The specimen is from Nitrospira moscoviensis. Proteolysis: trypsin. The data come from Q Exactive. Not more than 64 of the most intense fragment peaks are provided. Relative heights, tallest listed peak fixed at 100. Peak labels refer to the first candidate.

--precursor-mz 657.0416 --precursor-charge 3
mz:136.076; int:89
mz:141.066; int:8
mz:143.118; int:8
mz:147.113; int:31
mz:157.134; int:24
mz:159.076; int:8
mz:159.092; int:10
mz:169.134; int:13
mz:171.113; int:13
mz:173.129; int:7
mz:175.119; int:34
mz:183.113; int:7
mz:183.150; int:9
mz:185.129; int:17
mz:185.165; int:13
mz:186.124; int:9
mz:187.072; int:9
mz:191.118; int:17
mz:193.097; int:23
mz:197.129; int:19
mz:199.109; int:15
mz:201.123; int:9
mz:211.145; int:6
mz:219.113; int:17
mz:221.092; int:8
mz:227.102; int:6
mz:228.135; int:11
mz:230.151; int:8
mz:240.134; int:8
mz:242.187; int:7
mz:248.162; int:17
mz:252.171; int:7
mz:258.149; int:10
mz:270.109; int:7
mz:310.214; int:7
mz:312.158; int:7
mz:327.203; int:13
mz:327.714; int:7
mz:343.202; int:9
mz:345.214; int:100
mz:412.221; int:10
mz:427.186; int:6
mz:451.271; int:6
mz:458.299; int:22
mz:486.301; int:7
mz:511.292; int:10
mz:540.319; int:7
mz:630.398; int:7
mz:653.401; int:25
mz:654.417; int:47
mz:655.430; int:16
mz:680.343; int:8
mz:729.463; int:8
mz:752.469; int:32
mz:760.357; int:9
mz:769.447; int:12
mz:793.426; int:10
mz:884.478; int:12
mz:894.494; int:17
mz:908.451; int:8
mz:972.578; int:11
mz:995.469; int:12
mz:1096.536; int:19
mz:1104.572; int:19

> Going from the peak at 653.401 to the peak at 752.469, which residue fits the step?
For a gap of 99.068, the match is valine (V), with residue mass 99.068.

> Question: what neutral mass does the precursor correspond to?
Taking the proton mass 1.00728 off the m/z and then multiplying by 3 gives 1968.103 Da.

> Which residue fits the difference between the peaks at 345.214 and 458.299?
Measured gap 113.085 versus residue mass 113.084: a match to leucine or isoleucine (L/I).

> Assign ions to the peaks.
147.113 (y1 +K) | 248.162 (y2 +T) | 345.214 (y3 +P) | 458.299 (y4 +L) | 654.417 (y6 +PV) | 327.714 (y6++) | 769.447 (y7 +D) | 884.478 (y8 +D) | 242.187 (b2 +LK) | 653.401 (b7) | 327.203 (b7++) | 752.469 (b8 +V) | 230.151 (y2-H2O) | 141.066 (internal TG-H2O) | 143.118 (internal IG-CO) | 159.076 (internal TG) | 169.134 (internal PV-CO) | 171.113 (internal IG) | 183.150 (internal LP-CO) | 186.124 (internal KG) | 193.097 (internal GY-CO) | 197.129 (internal PV) | 199.109 (internal PT) | 211.145 (internal LP) | 221.092 (internal GY) | 310.214 (internal PVL) | 312.158 (internal DPV) | 427.186 (internal DDPV) | 136.076 (immonium Y)

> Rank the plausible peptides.
LKGPTGVVIGYDDPVLPTK
Reliability: 99%

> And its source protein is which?
Multifunctional fusion protein (rplJL, A0A0K2G9H7), residues 74 to 92.

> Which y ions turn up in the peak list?
y1, y2, y3, y4, y6, y7 and y8.

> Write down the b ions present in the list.
b2, b7 and b8.